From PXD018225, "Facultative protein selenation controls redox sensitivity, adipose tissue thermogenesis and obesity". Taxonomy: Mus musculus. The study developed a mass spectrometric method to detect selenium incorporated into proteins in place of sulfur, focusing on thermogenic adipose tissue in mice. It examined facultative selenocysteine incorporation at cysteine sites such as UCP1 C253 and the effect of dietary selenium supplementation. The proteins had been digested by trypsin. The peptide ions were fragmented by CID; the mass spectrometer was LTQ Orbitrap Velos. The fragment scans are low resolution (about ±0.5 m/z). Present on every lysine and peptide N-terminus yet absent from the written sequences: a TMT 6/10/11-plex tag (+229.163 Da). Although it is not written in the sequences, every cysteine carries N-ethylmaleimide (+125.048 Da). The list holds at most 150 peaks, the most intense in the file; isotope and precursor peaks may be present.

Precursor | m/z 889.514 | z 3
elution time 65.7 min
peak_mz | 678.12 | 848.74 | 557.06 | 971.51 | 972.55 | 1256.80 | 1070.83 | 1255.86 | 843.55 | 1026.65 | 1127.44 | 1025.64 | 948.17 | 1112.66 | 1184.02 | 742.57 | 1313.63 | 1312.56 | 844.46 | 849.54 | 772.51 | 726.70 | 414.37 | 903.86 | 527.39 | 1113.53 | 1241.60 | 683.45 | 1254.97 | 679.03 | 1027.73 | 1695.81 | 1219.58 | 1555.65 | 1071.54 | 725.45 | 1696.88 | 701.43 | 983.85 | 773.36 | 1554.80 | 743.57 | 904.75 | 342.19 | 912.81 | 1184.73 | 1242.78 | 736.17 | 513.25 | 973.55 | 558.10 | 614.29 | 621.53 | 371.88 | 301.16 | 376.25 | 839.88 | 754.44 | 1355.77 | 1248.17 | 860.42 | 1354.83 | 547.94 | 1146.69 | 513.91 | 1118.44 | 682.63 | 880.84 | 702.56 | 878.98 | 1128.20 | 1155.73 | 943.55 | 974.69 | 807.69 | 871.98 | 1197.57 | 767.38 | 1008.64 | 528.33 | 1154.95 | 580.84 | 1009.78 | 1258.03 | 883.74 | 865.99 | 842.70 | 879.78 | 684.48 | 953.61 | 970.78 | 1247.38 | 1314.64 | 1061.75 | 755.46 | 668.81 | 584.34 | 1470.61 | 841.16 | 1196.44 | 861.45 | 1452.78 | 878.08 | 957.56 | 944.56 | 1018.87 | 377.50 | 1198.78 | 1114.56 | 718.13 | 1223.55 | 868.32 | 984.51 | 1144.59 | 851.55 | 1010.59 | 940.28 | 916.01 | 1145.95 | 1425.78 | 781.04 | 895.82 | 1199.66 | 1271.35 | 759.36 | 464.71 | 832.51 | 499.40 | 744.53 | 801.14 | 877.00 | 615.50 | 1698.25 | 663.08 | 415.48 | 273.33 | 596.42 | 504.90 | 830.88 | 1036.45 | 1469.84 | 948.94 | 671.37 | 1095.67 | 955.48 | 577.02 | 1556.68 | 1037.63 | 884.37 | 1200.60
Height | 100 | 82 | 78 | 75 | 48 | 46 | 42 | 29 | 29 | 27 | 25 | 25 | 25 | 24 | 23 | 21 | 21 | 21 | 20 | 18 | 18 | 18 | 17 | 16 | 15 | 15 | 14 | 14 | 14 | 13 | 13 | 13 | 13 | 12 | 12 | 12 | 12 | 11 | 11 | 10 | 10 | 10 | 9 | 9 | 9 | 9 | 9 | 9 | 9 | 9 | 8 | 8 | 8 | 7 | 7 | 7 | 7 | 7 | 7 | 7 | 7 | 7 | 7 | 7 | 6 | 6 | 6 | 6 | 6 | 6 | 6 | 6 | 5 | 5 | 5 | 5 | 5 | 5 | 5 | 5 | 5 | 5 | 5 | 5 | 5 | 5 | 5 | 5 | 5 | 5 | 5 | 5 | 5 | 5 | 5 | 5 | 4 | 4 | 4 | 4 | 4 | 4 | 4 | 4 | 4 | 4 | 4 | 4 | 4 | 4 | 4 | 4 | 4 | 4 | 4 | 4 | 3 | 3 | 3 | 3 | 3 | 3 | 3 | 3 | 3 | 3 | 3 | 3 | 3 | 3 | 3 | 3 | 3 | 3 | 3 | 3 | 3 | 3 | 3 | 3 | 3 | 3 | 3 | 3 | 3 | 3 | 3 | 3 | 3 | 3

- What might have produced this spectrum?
  ALLSSAAQPEDLESPSVPLRK
Confidence in the match: secure, 99%

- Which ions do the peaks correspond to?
  y1 = 376.25; y4 = 742.57; y7 = 1025.64; y7^2 = 513.25; y8 = 1112.66; y8^2 = 557.06; y9 = 1241.60; y10 = 1354.83; y10^2 = 678.12; y11 = 1469.84; y13 = 1695.81; y13^2 = 848.74; y14^2 = 912.81; y15^2 = 948.17; y16^2 = 983.85; y18^2 = 1070.83; y19^2 = 1127.44; y20^2 = 1184.02; b1 = 301.16; b2 = 414.37; b3 = 527.39; b4 = 614.29; b5 = 701.43; b6 = 772.51; b7 = 843.55; b8 = 971.51; b12 = 1425.78; b13 = 1554.80; y4-NH3 = 725.45; y7-NH3 = 1008.64; y8-NH3 = 1095.67; b4-H2O = 596.42; b5-H2O = 683.45; b6-H2O = 754.44; b8-H2O = 953.61; a3 = 499.40; b2 isotope = 415.48; b3 isotope = 528.33; b5-H2O isotope = 684.48; b5 isotope = 702.56; y4 isotope = 743.57; b6-H2O isotope = 755.46; b6 isotope = 773.36; b7 isotope = 844.46; b8 isotope = 972.55; y8 isotope = 1113.53; y9 isotope = 1242.78; y10 isotope = 1355.77; y13 isotope = 1696.88

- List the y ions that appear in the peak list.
  y1, y4, y7, y8, y9, y10, y11, y13, y14, y15, y16, y18, y19 and y20.